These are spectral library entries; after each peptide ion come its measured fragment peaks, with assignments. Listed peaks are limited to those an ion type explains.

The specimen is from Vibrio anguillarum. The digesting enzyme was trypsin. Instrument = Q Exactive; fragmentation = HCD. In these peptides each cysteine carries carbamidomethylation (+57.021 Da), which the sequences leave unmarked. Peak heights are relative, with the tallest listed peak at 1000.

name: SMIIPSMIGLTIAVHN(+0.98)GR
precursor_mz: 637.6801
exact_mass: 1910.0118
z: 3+
moz: [157.097,167.082,175.119,183.150,185.092,187.144,191.085,211.144,215.139,219.080,232.141,286.176,298.122,316.133,332.164,347.168,429.217,484.227,583.295,654.332,733.894,767.418,868.465,981.549,1038.570,1151.657]
intensity: [81,171,161,54,221,352,540,49,130,1000,570,54,220,268,470,270,75,137,65,131,90,90,123,41,193,48]
annotation: ["internal-PS-CO","internal-PS-H2O","y1","internal-IP-CO","internal-PS","internal-LT-CO","a2","internal-IP","internal-LT","b2","y2","internal-TIA","internal-PSM-H2O","internal-PSM","b3","y3","internal-IPSM","y4","y5","y6","y14++","y7","y8","y9","y10","y11"]
Assignment confidence: 0.99

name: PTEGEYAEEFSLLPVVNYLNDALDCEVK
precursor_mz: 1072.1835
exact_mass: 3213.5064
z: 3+
moz: [246.181,250.118,259.092,278.114,296.197,310.140,328.151,377.181,389.149,391.198,410.240,514.215,535.255,573.305,650.281,677.277,748.316,763.365,834.405,877.356,949.432,1006.401,1063.472,1176.561,1222.484,1223.495,1240.503,1335.570,1339.618,1353.585,1453.661,1552.729,1748.853]
intensity: [506,367,193,272,880,246,269,320,254,247,891,653,1000,530,678,472,539,402,566,492,330,514,901,627,397,414,419,306,301,317,393,199,494]
annotation: ["y2","internal-NY-CO","internal-EE","internal-NY","internal-PVV","b3-H2O","b3","internal-VNY","internal-LDC","internal-NYL","internal-PVVN","b5","y4","internal-PVVNY","y5","b6","b7","y6","y7","b8","y8","b9","y9","y10","b11-H2O","b11-H2O isotope","b11","b12-H2O","y11","b12","y12","y13","y15"]
Assignment confidence: 0.99